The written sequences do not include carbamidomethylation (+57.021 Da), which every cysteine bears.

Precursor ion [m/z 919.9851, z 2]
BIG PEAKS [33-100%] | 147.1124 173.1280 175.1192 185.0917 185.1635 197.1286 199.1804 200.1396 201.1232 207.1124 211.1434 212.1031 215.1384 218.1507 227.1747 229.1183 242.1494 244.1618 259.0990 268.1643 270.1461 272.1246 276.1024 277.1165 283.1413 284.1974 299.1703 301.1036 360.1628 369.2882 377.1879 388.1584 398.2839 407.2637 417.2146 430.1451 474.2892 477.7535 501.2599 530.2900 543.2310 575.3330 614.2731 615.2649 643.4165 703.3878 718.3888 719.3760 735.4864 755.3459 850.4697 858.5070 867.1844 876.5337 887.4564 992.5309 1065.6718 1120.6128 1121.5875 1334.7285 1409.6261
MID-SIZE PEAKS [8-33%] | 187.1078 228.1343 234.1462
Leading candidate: GNSFVTIQAAFGATVVEK, 99%
Modifications: none
Calculated mass: 1837.9574 Da
Cleavages seen: 9 of 17
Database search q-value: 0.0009
Protein match: Complement C3 (C3, A0A6J2C6Z1)
Protein positions: 100-117
Measured neutral mass: 1837.956 Da
Residues whose order the peaks leave open: G1-S3, F4-V5, T6-I7, G12-A13, V15-E17
Fragment annotation: 147.1124 (y1) | 474.2892 (y4) | 575.3330 (y5) | 703.3878 (y7) | 850.4697 (y8) | 992.5309 (y10) | 1120.6128 (y11) | 1334.7285 (y13) | 259.0990 (b3) | 719.3760 (b7) | 388.1584 (b4-H2O)

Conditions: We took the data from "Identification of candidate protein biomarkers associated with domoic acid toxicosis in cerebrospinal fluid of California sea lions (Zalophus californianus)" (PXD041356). The specimen is from Zalophus californianus. Sample conditions: material: cerebrospinal fluid; setting: stranded animals in rehabilitation, collected post-mortem. The enzyme used for digestion was trypsin. Mass spectrometer used: Orbitrap Fusion Lumos.